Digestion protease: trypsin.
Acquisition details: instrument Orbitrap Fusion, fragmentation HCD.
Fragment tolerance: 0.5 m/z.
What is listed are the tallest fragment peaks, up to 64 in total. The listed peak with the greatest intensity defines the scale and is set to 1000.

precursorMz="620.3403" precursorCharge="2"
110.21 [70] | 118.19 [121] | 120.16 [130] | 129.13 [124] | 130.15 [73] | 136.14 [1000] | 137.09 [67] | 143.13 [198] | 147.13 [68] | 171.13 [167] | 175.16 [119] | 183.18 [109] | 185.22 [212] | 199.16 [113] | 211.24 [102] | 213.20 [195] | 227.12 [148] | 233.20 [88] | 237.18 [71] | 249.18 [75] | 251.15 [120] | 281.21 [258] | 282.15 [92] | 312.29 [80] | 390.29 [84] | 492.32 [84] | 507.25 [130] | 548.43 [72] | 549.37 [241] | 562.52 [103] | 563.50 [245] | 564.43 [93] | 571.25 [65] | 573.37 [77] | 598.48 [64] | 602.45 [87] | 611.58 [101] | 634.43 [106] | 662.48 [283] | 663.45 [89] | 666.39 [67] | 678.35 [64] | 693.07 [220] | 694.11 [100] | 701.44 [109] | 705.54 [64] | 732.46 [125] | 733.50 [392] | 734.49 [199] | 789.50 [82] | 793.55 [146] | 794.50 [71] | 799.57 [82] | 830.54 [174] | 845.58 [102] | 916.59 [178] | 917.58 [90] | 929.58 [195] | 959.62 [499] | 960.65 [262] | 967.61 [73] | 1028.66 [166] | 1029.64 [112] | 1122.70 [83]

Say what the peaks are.
mz,ion
110.21,immonium H
118.19,y1
136.14,immonium Y
143.13,a2
171.13,b2
281.21,y2 or b4-18
507.25,y4
549.37,b6
611.58,parent-18^2
634.43,a7
662.48,b7
663.45,b7 M+1
705.54,a8
733.50,b8
734.49,b8 M+1
830.54,b9
959.62,b10
960.65,b10 M+1
1122.70,b11

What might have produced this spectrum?
AVAGLHIAPEYV 99%